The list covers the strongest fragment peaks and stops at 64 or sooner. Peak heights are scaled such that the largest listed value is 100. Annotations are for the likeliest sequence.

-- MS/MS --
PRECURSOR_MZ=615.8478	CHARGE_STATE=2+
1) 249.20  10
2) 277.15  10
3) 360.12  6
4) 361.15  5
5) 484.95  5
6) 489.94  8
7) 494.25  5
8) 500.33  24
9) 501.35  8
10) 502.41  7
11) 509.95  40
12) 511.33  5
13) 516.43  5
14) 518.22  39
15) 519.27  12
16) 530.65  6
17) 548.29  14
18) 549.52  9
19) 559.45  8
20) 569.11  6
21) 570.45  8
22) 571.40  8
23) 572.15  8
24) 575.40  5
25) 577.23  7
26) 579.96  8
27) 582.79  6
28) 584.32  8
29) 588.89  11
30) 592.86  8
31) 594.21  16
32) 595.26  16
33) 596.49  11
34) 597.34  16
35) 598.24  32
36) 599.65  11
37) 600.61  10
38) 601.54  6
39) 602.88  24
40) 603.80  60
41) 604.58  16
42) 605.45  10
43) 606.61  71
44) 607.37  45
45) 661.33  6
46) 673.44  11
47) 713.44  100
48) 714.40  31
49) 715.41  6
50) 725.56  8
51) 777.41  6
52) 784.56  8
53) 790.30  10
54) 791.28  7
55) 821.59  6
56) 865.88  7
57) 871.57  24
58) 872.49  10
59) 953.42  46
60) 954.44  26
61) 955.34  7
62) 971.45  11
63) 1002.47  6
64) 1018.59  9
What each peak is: 713.44 is y7, 784.56 is y8, 871.57 is y9, 1018.59 is y10, 509.95 is y10^2, 360.12 is b3, 518.22 is b5, 500.33 is b5-H2O, 597.34 is b6-H2O, 606.61 is precursor-H2O^2, 501.35 is b5-H2O M+1, 519.27 is b5 M+1, 714.40 is y7 M+1, 872.49 is y9 M+1
Leading candidate: VLM[+15.9949]SAPLSAGLR
Posterior probability: 0.90
Next best: -
Mods: oxidation on M3
Monoisotopic mass: 1229.6802 Da
Precursor error: +0.7 ppm
Intensity explained: 40%
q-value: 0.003
Source protein: KOW domain-containing protein (KP509_25G058700, A0A8T2RS37)
Protein positions: 28-39
Stretches of unproven order: V1-L2, P6-R12

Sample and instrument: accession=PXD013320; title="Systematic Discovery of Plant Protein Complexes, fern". The sample comes from Ceratopteris richardii. The digestion used trypsin. MS used: Orbitrap Fusion. The fragment scans are low resolution (about ±0.5 m/z).